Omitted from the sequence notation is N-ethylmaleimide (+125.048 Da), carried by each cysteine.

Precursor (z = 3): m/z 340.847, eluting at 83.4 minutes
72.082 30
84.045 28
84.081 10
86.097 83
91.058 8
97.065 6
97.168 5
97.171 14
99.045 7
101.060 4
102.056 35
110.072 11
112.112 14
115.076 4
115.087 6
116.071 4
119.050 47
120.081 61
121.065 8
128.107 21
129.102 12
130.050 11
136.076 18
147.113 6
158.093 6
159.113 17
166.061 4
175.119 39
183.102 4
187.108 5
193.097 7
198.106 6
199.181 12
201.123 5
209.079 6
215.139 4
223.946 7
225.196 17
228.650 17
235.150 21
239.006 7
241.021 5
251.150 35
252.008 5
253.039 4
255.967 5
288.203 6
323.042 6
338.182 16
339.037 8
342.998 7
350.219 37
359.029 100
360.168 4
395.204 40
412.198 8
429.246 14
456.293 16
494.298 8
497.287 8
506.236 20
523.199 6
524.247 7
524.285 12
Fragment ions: y1 175.119 | y2 338.182 | y3 395.204 | y3++ 198.106 | y4 524.247 | b2 251.150 | b3 350.219 | b4 497.287 | y1-NH3 158.093 | y4-H2O 506.236 | imm(V) 72.082 | imm(E-H2O) 84.045 | imm(L/I) 86.097 | imm(E) 102.056 | imm(H) 110.072 | imm(F) 120.081 | imm(Y) 136.076
Candidates:
* LHVFEGYR | very high
Formula: C48H69N13O12 | Calculated mass: 1019.5189 Da | Cleavages seen: 6 of 7 | Protein's organism: Drosophila melanogaster | Precursor neutral mass: 1019.519 Da

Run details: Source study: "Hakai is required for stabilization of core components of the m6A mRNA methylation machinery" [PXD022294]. The sample material stems from Drosophila melanogaster. The study asks how the E3 ubiquitin ligase Hakai contributes to the m6A mRNA methyltransferase complex in Drosophila S2R+ cells. Proteome analyses compared Hakai-depleted cells with lacZ dsRNA control cells using SILAC forward and reverse label swaps, and label-free proteomes were acquired for control knockdowns. Recorded for this sample: strain: S2R+; material: cells; genotype: control knockdown (lacZ dsRNA). The protein sample was treated with trypsin for digestion. Instrument = Q Exactive Plus; fragmentation = HCD.